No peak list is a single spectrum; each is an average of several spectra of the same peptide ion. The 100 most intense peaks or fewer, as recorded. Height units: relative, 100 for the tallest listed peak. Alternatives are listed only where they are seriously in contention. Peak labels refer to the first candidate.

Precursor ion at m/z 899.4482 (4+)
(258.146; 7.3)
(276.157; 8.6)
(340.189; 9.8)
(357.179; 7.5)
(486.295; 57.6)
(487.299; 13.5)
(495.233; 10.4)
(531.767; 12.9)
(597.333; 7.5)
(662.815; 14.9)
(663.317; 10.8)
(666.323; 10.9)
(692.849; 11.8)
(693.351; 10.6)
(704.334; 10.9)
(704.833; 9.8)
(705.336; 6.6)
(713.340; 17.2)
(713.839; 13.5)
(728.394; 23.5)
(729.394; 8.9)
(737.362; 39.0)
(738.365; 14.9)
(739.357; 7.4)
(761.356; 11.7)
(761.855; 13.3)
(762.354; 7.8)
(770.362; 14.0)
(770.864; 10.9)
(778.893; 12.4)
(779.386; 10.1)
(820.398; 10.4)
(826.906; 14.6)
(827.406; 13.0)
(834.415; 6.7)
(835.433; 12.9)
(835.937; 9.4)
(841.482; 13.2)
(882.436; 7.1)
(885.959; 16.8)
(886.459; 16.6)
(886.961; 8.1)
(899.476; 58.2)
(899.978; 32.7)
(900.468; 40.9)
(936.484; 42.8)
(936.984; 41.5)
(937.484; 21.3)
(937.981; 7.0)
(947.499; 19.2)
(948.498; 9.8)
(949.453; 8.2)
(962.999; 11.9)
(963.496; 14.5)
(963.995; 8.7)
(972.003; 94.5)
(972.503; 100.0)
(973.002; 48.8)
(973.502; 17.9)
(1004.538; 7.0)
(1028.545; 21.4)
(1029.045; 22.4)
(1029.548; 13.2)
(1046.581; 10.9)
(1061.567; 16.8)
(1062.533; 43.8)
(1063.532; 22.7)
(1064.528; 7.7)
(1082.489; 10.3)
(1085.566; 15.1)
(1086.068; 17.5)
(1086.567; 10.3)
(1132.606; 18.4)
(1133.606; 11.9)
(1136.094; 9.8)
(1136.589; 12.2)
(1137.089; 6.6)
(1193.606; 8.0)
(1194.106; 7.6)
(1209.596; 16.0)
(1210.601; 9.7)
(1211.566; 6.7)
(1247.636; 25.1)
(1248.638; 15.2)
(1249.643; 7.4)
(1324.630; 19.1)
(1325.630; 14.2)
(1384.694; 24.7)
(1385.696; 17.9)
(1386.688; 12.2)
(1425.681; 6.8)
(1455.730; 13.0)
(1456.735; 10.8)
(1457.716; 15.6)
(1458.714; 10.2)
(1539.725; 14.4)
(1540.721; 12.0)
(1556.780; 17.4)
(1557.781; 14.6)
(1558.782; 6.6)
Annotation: 276.157 -> y2 +EK, 486.295 -> y4 +PL, 728.394 -> y6 +NQ, 841.482 -> y7 +I, 1004.538 -> y8 +Y, 1061.567 -> y9 +G, 1132.606 -> y10 +A, 1247.636 -> y11 +D, 1384.694 -> y12 +H, 692.849 -> y12 2+, 1455.730 -> y13 +A, 1556.780 -> y14 +T, 778.893 -> y14 2+, 835.433 -> y15 2+ +I, 885.959 -> y16 2+ +T, 936.484 -> y17 2+ +T, 972.003 -> y18 2+ +A, 1028.545 -> y19 2+ +I, 1085.566 -> y20 2+ +N, 1136.094 -> y21 2+ +T, 1193.606 -> y22 2+ +D, 357.179 -> b3 +IEN, 666.323 -> b6 +ATH, 737.362 -> b7 +A, 834.415 -> b8 +P, 947.499 -> b9 +L, 1062.533 -> b10 +D, 531.767 -> b10 2+, 1209.596 -> b11 +F, 1324.630 -> b12 +D, 662.815 -> b12 2+, 1425.681 -> b13 +T, 713.340 -> b13 2+, 1539.725 -> b14 +N, 770.362 -> b14 2+, 826.906 -> b15 2+ +I, 258.146 -> y2-H2O, 597.333 -> y5-NH3, 962.999 -> y18-H2O 2+, 704.334 -> b13-H2O 2+, 761.356 -> b14-H2O 2+, 761.855 -> b14-NH3 2+, 340.189 -> internal-PLE, 487.299 -> y4 iso1, 663.317 -> b12 2+ iso1, 693.351 -> y12 2+ iso1, 704.833 -> b13-H2O 2+ iso1, 705.336 -> b13-H2O 2+ iso2, 713.839 -> b13 2+ iso1, 729.394 -> y6 iso1, 738.365 -> b7 iso1, 739.357 -> b7 iso2, 762.354 -> b14-NH3 2+ iso1, 770.864 -> b14 2+ iso1, 779.386 -> y14 2+ iso1, 827.406 -> b15 2+ iso1, 835.937 -> y15 2+ iso1, 886.459 -> y16 2+ iso1, 886.961 -> y16 2+ iso2, 936.984 -> y17 2+ iso1, 937.484 -> y17 2+ iso2, 937.981 -> y17 2+ iso3, 948.498 -> b9 iso1, 963.496 -> y18-H2O 2+ iso1, 963.995 -> y18-H2O 2+ iso2, 972.503 -> y18 2+ iso1, 973.002 -> y18 2+ iso2, 973.502 -> y18 2+ iso3, 1029.045 -> y19 2+ iso1, 1029.548 -> y19 2+ iso2, 1063.532 -> b10 iso1, 1064.528 -> b10 iso2, 1086.068 -> y20 2+ iso1, 1086.567 -> y20 2+ iso2, 1133.606 -> y10 iso1, 1136.589 -> y21 2+ iso1, 1137.089 -> y21 2+ iso2, 1194.106 -> y22 2+ iso1, 1210.601 -> b11 iso1, 1248.638 -> y11 iso1, 1249.643 -> y11 iso2, 1325.630 -> b12 iso1, 1385.696 -> y12 iso1, 1386.688 -> y12 iso2, 1456.735 -> y13 iso1, 1457.716 -> y13 iso2, 1458.714 -> y13 iso3, 1540.721 -> b14 iso1, 1557.781 -> y14 iso1, 1558.782 -> y14 iso2
Top hit: IENATHAPLDFDTNIATTITAHDAGYINQPLEK
P(correct): 99%
Competing matches: none
PTMs: none; Elemental formula: C158H244N42O54; Matched intensity: 89%; Cleavages seen: 25 of 32

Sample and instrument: Species: Escherichia coli. How were the ions fragmented? By HCD.